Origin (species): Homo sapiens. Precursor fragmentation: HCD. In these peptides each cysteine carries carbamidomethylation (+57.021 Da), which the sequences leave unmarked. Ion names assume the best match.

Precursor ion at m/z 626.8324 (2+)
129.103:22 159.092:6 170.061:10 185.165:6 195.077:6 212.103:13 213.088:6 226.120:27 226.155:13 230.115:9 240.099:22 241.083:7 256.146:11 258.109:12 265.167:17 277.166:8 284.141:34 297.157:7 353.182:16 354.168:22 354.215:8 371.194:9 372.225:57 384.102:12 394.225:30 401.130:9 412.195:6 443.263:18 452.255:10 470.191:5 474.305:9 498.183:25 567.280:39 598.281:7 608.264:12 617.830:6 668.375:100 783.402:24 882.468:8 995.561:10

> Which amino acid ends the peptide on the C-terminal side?
Lysine, symbol K.

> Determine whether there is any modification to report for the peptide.
No modifications to list.

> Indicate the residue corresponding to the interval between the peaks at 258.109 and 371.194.
Observed 113.085, residue mass 113.084, matched to leucine or isoleucine (L/I).

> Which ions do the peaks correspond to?
mz,ion
372.225,y3 +PQK
443.263,y4 +A
668.375,y6 +PQ
783.402,y7 +D
882.468,y8 +V
995.561,y9 +L
258.109,b2 +QE
371.194,b3 +L
129.103,y1-H2O
354.215,y3-H2O
240.099,b2-H2O
241.083,b2-NH3
353.182,b3-H2O
354.168,b3-NH3
452.255,b4-H2O
567.280,b5-H2O
230.115,a2
617.830,precursor-H2O^2
213.088,int DP
226.120,int PQ
297.157,int PQA

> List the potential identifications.
QELVDPQAPQK, probability 99%

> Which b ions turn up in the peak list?
b2 and b3.

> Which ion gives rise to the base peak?
m/z 668.375 represents y6, namely the last 6 residues (PQAPQK), charge 1+.

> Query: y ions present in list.
y3, y4, y6, y7, y8 and y9.

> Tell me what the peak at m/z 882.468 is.
For m/z 882.468, the assignment is y8: the last 8 residues (VDPQAPQK), charge 1+.